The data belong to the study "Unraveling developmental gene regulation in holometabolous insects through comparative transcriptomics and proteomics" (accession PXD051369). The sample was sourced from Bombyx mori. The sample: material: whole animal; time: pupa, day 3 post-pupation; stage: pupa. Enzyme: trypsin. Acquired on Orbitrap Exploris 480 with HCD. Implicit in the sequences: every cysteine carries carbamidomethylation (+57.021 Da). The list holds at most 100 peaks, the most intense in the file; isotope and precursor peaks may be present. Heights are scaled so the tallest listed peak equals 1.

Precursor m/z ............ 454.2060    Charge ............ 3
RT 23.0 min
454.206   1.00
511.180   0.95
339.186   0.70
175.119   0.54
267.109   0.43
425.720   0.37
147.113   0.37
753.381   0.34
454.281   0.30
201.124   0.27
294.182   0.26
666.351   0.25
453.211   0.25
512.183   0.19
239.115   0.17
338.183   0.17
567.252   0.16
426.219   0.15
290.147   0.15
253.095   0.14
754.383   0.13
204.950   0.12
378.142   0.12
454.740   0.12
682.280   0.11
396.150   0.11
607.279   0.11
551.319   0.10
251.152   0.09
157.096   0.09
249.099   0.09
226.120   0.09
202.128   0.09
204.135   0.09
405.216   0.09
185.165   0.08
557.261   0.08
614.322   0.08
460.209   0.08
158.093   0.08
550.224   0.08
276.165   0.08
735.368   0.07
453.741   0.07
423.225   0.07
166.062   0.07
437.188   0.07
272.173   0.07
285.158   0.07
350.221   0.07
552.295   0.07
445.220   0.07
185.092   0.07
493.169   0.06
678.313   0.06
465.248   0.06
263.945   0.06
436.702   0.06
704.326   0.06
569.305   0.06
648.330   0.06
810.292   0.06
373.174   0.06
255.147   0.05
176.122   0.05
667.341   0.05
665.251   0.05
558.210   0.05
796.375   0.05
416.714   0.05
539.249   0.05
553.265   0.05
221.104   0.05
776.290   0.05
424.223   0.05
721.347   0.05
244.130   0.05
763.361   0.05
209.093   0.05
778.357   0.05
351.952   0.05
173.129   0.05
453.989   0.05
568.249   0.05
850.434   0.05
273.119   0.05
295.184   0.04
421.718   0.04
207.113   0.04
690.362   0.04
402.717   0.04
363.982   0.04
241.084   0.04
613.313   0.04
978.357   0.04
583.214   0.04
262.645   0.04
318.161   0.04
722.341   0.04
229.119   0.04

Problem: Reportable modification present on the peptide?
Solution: No modification to report.

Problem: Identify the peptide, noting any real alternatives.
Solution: HEEDPSDKEFK (prob. 0.99)

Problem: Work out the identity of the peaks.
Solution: 147.11 = y1+ | 157.10 = internal-PS-CO | 185.09 = internal-PS | 239.12 = a2+ | 244.13 = internal-DK | 249.10 = b2-H2O+ | 267.11 = b2+ | 276.17 = y4++ | 294.18 = y2+ | 295.18 = y2+ isotope | 373.17 = internal-DKE | 378.14 = b3-H2O+ | 396.15 = b3+ | 405.22 = y3-H2O+ | 416.71 = y7-H2O++ | 423.23 = y3+ | 425.72 = y7++ | 426.22 = y7++ isotope | 454.21 = precursor+++ | 493.17 = b4-H2O+ | 511.18 = b4+ | 512.18 = b4+ isotope | 551.32 = y4+ | 557.26 = internal-PSDKE | 666.35 = y5+ | 704.33 = internal-PSDKEF | 735.37 = y6-H2O+ | 753.38 = y6+ | 754.38 = y6+ isotope | 810.29 = b7+ | 850.43 = y7+

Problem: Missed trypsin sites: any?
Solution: 1 left uncut: after K8.